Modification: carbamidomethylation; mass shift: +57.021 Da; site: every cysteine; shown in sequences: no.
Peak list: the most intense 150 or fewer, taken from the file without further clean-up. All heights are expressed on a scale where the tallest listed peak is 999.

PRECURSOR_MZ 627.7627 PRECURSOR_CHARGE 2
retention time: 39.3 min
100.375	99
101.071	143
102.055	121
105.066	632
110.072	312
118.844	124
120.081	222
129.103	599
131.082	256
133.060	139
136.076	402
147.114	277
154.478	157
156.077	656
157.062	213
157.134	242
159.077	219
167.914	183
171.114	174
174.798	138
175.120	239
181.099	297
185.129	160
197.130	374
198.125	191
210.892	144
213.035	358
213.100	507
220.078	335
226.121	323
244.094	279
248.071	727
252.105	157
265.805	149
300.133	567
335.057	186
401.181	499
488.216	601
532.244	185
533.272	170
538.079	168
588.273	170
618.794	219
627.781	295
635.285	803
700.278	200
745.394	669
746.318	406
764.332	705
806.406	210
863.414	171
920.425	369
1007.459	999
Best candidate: SCSGVEFSTSGH (almost certain, 99%)
Modified residues: only the fixed ones
Chemical formula: C50H75N15O21S
Calculated mass: 1253.4983 Da
From protein: Non-selective voltage-gated ion channel VDAC3 (VDAC3, Q9Y277)
Residues: 35-46
Precursor neutral mass: 1253.511 Da
Termini: one end was not made by the enzyme
Marked peaks:
ion	m/z
y1	156.08
y2	213.10
y3	300.13
y4	401.18
y5	488.22
y6	635.29
y7	764.33
y8	863.41
y9	920.43
y10	1007.46
b2	248.07
y7-H2O	746.32
a2	220.08
immonium E	102.06
immonium H	110.07
immonium F	120.08

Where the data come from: Sample origin: Homo sapiens. Recorded for this sample: strain: RKO; material: cell lysate; health: colorectal cancer; treatment: vehicle (DMSO). The proteins were cleaved with trypsin. Instrument: Orbitrap Fusion Lumos; fragmentation: HCD.